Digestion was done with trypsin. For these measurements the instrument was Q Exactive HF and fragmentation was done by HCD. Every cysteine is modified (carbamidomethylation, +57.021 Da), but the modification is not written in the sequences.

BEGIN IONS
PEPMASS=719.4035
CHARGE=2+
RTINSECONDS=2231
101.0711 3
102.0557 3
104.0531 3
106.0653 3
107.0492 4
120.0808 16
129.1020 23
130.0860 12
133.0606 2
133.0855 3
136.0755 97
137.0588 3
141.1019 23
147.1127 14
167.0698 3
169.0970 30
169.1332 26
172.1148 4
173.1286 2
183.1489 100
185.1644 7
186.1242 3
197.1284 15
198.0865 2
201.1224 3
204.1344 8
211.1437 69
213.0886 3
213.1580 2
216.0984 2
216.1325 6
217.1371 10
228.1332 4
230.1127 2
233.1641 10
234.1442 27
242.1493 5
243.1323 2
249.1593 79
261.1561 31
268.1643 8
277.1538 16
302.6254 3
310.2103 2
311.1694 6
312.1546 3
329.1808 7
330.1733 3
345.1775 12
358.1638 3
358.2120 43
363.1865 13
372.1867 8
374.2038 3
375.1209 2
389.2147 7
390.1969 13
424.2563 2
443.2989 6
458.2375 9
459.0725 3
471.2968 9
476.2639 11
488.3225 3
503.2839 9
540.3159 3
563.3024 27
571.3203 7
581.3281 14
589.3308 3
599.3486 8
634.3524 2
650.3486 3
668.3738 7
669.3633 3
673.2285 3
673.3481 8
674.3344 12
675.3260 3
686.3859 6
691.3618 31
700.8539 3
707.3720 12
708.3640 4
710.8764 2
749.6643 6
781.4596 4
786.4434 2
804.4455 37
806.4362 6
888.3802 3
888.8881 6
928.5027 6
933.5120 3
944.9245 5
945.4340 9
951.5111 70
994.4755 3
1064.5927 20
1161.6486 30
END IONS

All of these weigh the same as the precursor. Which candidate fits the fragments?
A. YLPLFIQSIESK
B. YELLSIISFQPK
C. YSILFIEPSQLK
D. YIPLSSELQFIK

Option A, YLPLFIQSIESK.

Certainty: confident
Peak assignments:
m/z 183.1489: int LP-CO
m/z 136.0755: Y immonium
m/z 249.1593: a2+
m/z 951.5111: y8+
m/z 211.1437: int LP
m/z 358.2120: int PLF
m/z 804.4455: y7+
m/z 691.3618: y6+
m/z 1161.6486: y10+
m/z 234.1442: y2+
m/z 563.3024: y5+
m/z 129.1020: y1-H2O+
m/z 1064.5927: y9+
m/z 277.1538: b2+
m/z 120.0808: F immonium
m/z 147.1127: y1+
m/z 581.3281: y10++
m/z 363.1865: y3+
m/z 674.3344: y6-NH3+
m/z 130.0860: y1-NH3+
m/z 345.1775: y3-H2O+
m/z 471.2968: int LPLF
m/z 673.3481: y6-H2O+
m/z 389.2147: int FIQ
m/z 329.1808: int IQS
m/z 216.1325: y2-H2O+
m/z 686.3859: int PLFIQS
m/z 311.1694: int IQS-H2O
m/z 242.1493: int IQ
m/z 101.0711: Q immonium
m/z 102.0557: E immonium
m/z 374.2038: b3+
m/z 201.1224: int SI
m/z 173.1286: int SI-CO
m/z 216.0984: int QS
m/z 198.0865: int QS-H2O
m/z 634.3524: b5+
m/z 243.1323: int IE